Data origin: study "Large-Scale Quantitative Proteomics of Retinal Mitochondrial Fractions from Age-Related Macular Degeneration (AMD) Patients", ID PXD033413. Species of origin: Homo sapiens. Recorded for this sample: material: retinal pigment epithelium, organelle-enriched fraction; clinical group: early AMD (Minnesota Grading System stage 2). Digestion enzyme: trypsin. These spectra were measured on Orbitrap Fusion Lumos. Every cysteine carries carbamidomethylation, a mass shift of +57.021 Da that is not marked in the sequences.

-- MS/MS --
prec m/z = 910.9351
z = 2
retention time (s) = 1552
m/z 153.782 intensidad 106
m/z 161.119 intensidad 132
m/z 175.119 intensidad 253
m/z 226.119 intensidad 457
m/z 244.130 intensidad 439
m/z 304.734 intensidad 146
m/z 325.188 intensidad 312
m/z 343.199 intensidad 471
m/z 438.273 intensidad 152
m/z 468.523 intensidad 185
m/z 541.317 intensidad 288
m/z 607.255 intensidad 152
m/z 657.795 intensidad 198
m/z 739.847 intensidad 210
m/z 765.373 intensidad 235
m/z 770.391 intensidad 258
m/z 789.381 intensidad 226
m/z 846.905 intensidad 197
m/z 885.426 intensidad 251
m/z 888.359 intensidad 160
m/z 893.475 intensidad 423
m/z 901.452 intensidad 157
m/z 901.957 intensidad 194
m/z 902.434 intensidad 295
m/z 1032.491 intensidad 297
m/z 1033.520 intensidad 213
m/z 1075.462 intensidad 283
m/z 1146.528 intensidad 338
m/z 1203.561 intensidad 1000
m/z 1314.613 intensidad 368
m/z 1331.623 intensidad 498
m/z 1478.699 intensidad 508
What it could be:
1. DKVFQGNFDNDTHRK, high
PTMs: none; Chemical formula: C78H117N25O26; Monoisotopic mass: 1819.8602 Da; Precursor error: -2.5 ppm; Explained intensity: 64%; Protein: EGF-like repeat and discoidin I-like domain-containing protein 3 (EDIL3, O43854); Residues the ladder does not order: D1-K2, N10-D11, T12-K15
Peak labels: 541.317 -> y4; 770.391 -> y6; 885.426 -> y7; 1032.491 -> y8; 1146.528 -> y9; 1203.561 -> y10; 1331.623 -> y11; 1478.699 -> y12; 739.847 -> y12 2+; 244.130 -> b2; 343.199 -> b3; 789.381 -> b7; 657.795 -> y11-NH3 2+; 226.119 -> b2-H2O; 325.188 -> b3-H2O; 902.434 -> precursor-NH3 2+